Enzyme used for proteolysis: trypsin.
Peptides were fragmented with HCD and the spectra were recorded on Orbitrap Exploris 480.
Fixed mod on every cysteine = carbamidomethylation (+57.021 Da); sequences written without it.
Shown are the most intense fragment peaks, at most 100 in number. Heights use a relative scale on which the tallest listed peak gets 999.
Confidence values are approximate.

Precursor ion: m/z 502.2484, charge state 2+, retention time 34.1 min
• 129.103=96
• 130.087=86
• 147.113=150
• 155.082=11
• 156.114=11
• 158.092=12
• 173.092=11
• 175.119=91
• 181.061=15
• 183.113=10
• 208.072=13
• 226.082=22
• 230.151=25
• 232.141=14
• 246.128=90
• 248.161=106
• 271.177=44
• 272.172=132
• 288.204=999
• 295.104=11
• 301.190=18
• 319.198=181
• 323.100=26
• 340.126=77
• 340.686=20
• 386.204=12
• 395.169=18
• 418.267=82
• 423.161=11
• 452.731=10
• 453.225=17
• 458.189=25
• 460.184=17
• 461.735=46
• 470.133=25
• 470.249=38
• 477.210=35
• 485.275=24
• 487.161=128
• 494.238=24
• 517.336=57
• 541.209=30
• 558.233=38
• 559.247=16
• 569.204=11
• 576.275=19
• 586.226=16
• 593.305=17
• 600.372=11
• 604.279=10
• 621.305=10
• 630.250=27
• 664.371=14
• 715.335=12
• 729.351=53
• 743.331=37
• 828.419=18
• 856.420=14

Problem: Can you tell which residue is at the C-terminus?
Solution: Lysine (K)

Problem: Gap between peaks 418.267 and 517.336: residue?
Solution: Observed 99.069, residue mass 99.068, matched to valine (V).

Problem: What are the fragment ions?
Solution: 147.113 y1 +K; 248.161 y2 +T; 319.198 y3 +A; 418.267 y4 +V; 517.336 y5 +V; 664.371 y6 +M[+15.9949]; 226.082 b2 +[-17.0265]-QN; 340.126 b3 +N; 487.161 b4 +M[+15.9949]; 586.226 b5 +V; 129.103 y1-H2O; 130.087 y1-NH3; 230.151 y2-H2O; 301.190 y3-H2O; 600.372 y6-CH4SO; 208.072 b2-H2O; 323.100 b3-NH3; 423.161 b4-CH4SO; 470.133 b4-NH3; 569.204 b5-NH3; 621.305 b6-CH4SO; 558.233 a5; 470.249 precursor-CH4SO^2

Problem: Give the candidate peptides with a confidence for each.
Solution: [-17.0265]-QNNM[+15.9949]VVATK (confident)